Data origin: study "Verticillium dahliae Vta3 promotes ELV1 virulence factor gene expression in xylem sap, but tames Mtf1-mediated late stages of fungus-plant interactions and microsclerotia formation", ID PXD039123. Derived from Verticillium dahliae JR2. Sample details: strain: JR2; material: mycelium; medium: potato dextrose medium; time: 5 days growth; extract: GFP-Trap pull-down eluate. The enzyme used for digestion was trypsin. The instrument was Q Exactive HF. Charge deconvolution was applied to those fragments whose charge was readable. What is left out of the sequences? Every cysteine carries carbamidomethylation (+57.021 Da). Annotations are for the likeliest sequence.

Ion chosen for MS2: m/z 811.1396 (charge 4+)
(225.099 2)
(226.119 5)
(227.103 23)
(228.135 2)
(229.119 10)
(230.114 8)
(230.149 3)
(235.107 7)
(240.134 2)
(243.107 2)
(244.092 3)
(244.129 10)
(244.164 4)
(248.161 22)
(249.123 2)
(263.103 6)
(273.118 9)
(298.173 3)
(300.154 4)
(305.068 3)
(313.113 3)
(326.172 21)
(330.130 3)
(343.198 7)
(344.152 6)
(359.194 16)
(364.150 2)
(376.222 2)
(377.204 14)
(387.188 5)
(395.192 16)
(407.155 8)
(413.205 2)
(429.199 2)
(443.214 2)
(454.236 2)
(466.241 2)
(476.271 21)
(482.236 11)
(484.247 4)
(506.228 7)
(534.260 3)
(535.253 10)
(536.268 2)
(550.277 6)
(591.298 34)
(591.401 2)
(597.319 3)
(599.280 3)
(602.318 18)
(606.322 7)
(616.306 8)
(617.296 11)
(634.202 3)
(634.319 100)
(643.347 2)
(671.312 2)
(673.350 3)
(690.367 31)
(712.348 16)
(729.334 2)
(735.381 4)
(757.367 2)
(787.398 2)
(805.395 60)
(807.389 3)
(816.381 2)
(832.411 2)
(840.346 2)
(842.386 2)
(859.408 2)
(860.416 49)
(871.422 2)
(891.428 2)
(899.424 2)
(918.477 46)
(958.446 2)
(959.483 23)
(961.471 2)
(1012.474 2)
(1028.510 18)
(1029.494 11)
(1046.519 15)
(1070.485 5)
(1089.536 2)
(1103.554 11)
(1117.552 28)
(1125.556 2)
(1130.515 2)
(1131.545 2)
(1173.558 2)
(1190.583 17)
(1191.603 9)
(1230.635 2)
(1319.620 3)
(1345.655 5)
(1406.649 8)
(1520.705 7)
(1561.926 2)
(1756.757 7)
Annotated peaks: 248.161 is y2, 377.204 is y3, 476.271 is y4, 591.298 is y5, 690.367 is y6, 805.395 is y7, 918.477 is y8, 1103.554 is y10, 1190.583 is y11, 1319.620 is y12, 1520.705 is y14, 244.129 is b2, 535.253 is b4, 634.319 is b5, 860.416 is b7, 959.483 is b8, 1046.519 is b9, 1117.552 is b10, 1230.635 is b11, 1345.655 is b12, 230.149 is y2-H2O, 359.194 is y3-H2O, 1173.558 is y11-NH3, 226.119 is b2-H2O, 227.103 is b2-NH3, 616.306 is b5-H2O, 617.296 is b5-NH3, 1028.510 is b9-H2O, 1029.494 is b9-NH3, 550.277 is b10-H2O^2, 606.322 is a5, 229.119 is int. EV, 230.114 is int. TQ, 235.107 is int. DF-CO, 243.107 is int. QN, 244.092 is int. DQ, 249.123 is int. FT, 263.103 is int. DF, 273.118 is int. SGQ, 300.154 is int. ALD, 326.172 is int. VPE, 330.130 is int. DVD, 364.150 is int. DFT, 387.188 is int. EVSA, 407.155 is int. DQY, 413.205 is int. PEVS, 429.199 is int. DVDV, 443.214 is int. LDVD, 506.228 is int. DQYV
Top candidate: KDQYVPEVSALDFTQNSESGQLDVDVETK
Estimated probability: 99%
Modified residues: none
Elemental formula: C139H217N35O54
Calculated monoisotopic mass: 3240.5310 Da
Cleavages seen: 20 of 28
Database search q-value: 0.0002
Residues the ladder does not order: K1-D2, Q3-Y4, P6-E7, F13-Q15, N16-S17, G20-Q21, T28-K29